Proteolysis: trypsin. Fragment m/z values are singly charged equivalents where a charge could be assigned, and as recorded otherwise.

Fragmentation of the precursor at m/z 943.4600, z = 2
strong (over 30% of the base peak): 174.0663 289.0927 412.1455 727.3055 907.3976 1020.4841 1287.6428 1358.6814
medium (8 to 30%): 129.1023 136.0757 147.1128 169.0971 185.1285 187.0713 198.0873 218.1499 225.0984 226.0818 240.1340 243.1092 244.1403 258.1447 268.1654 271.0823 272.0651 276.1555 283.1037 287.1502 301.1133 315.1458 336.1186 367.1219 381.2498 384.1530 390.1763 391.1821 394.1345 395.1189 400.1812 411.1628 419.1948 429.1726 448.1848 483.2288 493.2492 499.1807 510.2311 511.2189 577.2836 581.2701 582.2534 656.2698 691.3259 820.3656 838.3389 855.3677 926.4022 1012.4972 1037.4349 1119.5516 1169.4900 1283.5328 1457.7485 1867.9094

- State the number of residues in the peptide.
  Residues: 18.

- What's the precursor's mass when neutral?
  First m/z − 1.00728, then × 2: 1884.905 Da.

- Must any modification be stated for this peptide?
  Nope.

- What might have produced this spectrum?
  QNGEVAPAVLSENSVDEK - 99%

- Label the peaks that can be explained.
  * 147.11 = y1 +K
* 276.16 = y2 +E
* 391.18 = y3 +D
* 577.28 = y5 +SV
* 691.33 = y6 +N
* 820.37 = y7 +E
* 907.40 = y8 +S
* 1020.48 = y9 +L
* 1119.55 = y10 +V
* 1287.64 = y12 +PA
* 1358.68 = y13 +A
* 1457.75 = y14 +V
* 243.11 = b2 +QN
* 429.17 = b4 +GE
* 129.10 = y1-18
* 258.14 = y2-18
* 225.10 = b2-18
* 226.08 = b2-17
* 283.10 = b3-17
* 411.16 = b4-18
* 412.15 = b4-17
* 510.23 = b5-18
* 511.22 = b5-17
* 581.27 = b6-18
* 582.25 = b6-17
* 169.10 = int. AP
* 187.07 = int. GE
* 240.13 = int. APA
* 268.17 = int. VAP
* 301.11 = int. NGE
* 381.25 = int. PAVL
* 400.18 = int. NGEV